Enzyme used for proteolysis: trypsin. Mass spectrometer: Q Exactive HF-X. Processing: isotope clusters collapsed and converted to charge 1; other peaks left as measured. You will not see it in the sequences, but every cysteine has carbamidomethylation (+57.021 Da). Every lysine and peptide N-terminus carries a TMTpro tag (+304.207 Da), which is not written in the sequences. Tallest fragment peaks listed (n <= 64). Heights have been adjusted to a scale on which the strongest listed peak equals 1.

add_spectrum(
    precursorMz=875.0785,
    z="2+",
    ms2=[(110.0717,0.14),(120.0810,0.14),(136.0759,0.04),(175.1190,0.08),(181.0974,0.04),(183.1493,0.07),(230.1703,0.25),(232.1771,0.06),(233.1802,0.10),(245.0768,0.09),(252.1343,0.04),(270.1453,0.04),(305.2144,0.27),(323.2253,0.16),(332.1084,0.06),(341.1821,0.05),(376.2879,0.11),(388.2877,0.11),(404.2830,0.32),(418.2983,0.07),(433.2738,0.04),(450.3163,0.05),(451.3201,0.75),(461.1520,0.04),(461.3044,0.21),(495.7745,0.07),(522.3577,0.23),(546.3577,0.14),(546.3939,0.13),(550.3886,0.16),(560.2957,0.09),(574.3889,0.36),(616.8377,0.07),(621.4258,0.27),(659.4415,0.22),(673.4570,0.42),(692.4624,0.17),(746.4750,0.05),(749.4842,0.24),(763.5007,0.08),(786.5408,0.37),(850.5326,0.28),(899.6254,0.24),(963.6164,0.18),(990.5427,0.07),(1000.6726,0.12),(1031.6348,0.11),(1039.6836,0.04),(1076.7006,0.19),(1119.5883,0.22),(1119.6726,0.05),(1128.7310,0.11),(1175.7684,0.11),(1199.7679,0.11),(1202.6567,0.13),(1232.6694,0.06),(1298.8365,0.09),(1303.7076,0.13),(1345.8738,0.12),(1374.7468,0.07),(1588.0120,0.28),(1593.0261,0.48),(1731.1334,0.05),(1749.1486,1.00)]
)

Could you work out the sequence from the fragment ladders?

A neutral mass of 1748.142 Da follows from the precursor at m/z 875.0785 with charge 2+.

The y series is read from the C-terminus and starts from water plus a proton (19.018):
y1 451.3201: +432.3023 = K(+304.21)
y2 550.3886: +99.0685 = V
y3 621.4258: +71.0372 = A
y4 692.4624: +71.0366 = A
y5 749.4842: +57.0218 = G
y6 850.5326: +101.0484 = T
y7 963.6164: +113.0838 = L/I
y8 1076.7006: +113.0842 = L/I
y9 1175.7684: +99.0678 = V
y11 1345.8738: +170.1054 = possibly A + V, or G + L/I (order not shown)
Last y -> MH+ (whole peptide): 403.28 = V with the terminal +304.21

b-ion ladder, read starting at the N-terminus, from a single proton (1.007):
b1 404.2830: +403.2757 = V with the terminal +304.21
b2 461.3044: +57.0214 = G
b3 574.3889: +113.0845 = L/I
b4 673.4570: +99.0681 = V
b5 786.5408: +113.0838 = L/I
b6 899.6254: +113.0846 = L/I
b7 1000.6726: +101.0472 = T
b(n) 1128.7310: +128.0584 = possibly Q, or A + G (order not shown)
b(n) 1199.7679: +71.0369 = A
b(n) 1298.8365: +99.0686 = V
Last b ion to whole peptide (MH+, less water): 432.30 = K(+304.21)

The peptide that matches is VGIVLLTGAAVK, with a calculated mass of 1748.142 Da. These steps cannot tell L from I.

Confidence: 0.99
Fragment ions: 305.2144 is cleaved tag; 376.2879 is a(1); 404.2830 is b(1); 451.3201 is y(1); 461.3044 is b(2); 546.3939 is a(3); 550.3886 is y(2); 574.3889 is b(3); 621.4258 is y(3); 673.4570 is b(4); 692.4624 is y(4); 749.4842 is y(5); 786.5408 is b(5); 850.5326 is y(6); 899.6254 is b(6); 963.6164 is y(7); 1000.6726 is b(7); 1039.6836 is b(8)-H2O; 1076.7006 is y(8); 1128.7310 is b(9); 1175.7684 is y(9); 1199.7679 is b(10); 1298.8365 is b(11); 1345.8738 is y(11); 1749.1486 is prec